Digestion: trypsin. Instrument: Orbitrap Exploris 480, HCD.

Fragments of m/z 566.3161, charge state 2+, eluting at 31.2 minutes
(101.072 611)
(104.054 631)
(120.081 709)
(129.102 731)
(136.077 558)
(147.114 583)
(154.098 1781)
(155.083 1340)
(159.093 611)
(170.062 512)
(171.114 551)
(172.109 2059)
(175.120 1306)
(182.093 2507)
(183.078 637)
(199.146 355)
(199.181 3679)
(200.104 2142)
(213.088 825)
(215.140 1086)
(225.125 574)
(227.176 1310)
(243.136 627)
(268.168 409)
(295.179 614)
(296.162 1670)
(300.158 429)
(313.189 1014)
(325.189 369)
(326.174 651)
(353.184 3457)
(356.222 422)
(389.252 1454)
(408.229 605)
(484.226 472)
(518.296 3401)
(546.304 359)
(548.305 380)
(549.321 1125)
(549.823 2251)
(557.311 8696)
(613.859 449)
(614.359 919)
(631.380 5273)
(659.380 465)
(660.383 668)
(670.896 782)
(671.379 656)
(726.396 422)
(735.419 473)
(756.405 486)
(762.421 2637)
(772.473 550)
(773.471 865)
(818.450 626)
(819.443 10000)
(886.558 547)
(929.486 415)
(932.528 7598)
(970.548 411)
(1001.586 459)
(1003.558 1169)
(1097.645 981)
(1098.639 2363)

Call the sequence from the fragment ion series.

Precursor m/z 566.3161 at 2+ works out to 1130.618 Da neutral mass.

Reading the y ions from the C-terminus, with water plus a proton (19.018) as the start:
y1 175.120: +156.102 = R
y3 389.252: +214.132 = maybe L/I + T; order not shown
y4 518.296: +129.044 = E
y5 631.380: +113.084 = L/I
y6 762.421: +131.041 = M
y7 819.443: +57.022 = G
y8 932.528: +113.085 = L/I
y9 1003.558: +71.030 = A
The gap from the last y ion to the whole peptide (MH+) is 128.07, which corresponds to Q

The b ladder begins at 1.007 (a proton) and is read from the N-terminus:
b2 200.104: +199.097 = maybe A + Q; order not shown
b3 313.189: +113.085 = L/I

Sequence with mass gaps: QALGMLE<gap 214.132>R. L stands for leucine or isoleucine, which have the same mass.

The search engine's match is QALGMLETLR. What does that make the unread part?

TL accounts for the 214.132 gap (calc. 214.132).
The whole peptide comes to 1130.612 Da, against 1130.618 measured.

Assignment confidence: high
Annotation: 819.443 [y7], 557.311 [p-H2O 2+], 932.528 [y8], 631.380 [y5], 353.184 [b4-NH3], 518.296 [y4], 762.421 [y6], 182.093 [b2-H2O], 200.104 [b2], 172.109 [a2], 296.162 [b3-NH3], 389.252 [y3], 175.120 [y1], 1003.558 [y9], 215.140 [int(TL)], 313.189 [b3], 614.359 [y5-NH3], 183.078 [b2-NH3], 104.054 [Imm-M], 243.136 [int(LE)], 295.179 [b3-H2O], 101.072 [a1], 225.125 [int(LE-H2O)], 171.114 [int(LG)], 484.226 [b5-NH3]